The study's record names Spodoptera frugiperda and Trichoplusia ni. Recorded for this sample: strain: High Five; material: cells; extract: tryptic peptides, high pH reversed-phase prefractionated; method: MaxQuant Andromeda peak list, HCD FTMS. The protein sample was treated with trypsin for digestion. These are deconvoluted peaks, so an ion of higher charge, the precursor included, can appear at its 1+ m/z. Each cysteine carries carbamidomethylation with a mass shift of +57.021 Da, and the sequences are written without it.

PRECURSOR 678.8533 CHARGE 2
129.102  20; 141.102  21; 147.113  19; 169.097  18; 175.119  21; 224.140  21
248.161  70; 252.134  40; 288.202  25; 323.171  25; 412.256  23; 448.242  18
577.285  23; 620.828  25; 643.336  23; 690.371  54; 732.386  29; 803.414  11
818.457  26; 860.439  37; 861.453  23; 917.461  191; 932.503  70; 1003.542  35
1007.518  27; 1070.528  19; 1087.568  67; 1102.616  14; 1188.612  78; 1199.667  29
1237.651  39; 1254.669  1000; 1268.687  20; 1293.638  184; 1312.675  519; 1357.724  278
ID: APTGLGGATGAAAWR
Confidence: firm
Chemical formula: C59H93N19O18; Calculated monoisotopic mass: 1355.6946 Da; Mass error: -1.9 ppm; Explained intensity: 17%; Cleavages seen: 8 of 14; Neutral mass: 1355.692 Da; Residues whose order the peaks leave open: G4-L5, T9-W14
Peak labels: 175.119 y1+ | 732.386 y7+ | 803.414 y8+ | 860.439 y9+ | 917.461 y10+ | 1087.568 y12+ | 1188.612 y13+ | 643.336 y14++ | 169.097 b2+ | 252.134 b3-H2O+ | 141.102 a2+